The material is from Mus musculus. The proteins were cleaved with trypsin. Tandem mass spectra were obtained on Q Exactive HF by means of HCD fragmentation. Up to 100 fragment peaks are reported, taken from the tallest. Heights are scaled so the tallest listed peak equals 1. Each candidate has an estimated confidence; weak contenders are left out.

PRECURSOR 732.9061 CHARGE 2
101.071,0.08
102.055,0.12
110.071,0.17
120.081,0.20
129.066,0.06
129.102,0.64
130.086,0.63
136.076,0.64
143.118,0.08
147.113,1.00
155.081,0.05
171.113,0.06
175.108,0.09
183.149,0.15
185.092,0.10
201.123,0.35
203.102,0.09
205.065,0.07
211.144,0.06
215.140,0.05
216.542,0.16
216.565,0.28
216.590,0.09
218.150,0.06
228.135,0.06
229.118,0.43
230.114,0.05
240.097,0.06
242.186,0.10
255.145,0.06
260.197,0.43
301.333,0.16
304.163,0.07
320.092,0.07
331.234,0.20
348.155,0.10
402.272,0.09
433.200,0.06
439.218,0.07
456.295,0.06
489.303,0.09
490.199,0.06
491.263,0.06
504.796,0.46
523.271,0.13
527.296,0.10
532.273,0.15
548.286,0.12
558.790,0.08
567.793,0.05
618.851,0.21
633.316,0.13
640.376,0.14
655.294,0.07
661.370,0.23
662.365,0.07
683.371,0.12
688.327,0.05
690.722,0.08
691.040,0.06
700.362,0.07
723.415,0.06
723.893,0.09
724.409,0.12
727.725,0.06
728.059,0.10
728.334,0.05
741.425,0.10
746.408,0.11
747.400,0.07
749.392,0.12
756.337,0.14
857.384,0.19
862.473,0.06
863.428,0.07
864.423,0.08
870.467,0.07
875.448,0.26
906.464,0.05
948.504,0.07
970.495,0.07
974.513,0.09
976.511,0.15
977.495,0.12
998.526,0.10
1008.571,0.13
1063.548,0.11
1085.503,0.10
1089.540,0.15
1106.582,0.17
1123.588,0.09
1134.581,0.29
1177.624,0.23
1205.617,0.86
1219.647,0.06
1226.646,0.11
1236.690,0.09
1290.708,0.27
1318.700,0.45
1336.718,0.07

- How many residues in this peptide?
  Its length is 13 residues.

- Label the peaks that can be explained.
  immonium E = 102.055, y(1)-H2O = 129.102, y(1)-NH3 = 130.086, immonium Y = 136.076, y(1) = 147.113, a(2) = 201.123, b(2) = 229.118, int(SAA) = 230.114, y(2)-H2O = 242.186, y(2) = 260.197, y(3) = 331.234, y(4) = 402.272, b(4)-H2O = 439.218, y(5) = 489.303, y(9)++ = 504.796, b(9)-H2O++ = 523.271, b(9)++ = 532.273, b(10)-H2O++ = 558.790, b(10)++ = 567.793, y(11)++ = 618.851, y(12)++ = 683.371, b(6) = 700.362, b(7) = 863.428, b(8) = 976.511, b(9) = 1063.548, y(10)-NH3 = 1106.582, b(10) = 1134.581, a(11) = 1177.624, b(11) = 1205.617, y(11) = 1236.690, a(12) = 1290.708, b(12) = 1318.700

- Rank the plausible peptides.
  VELDSRYLSAALK (0.99)
Looks chimeric with: VAGM(ox)DVELTVEER/2 at m/z 732.36, with b(2) = 171.113, b(3) = 228.135, y(2) = 304.163, b(5) = 490.199, y(5) = 633.316, y(6) = 746.408, y(7) = 875.448, y(8) = 974.513, y(9) = 1089.540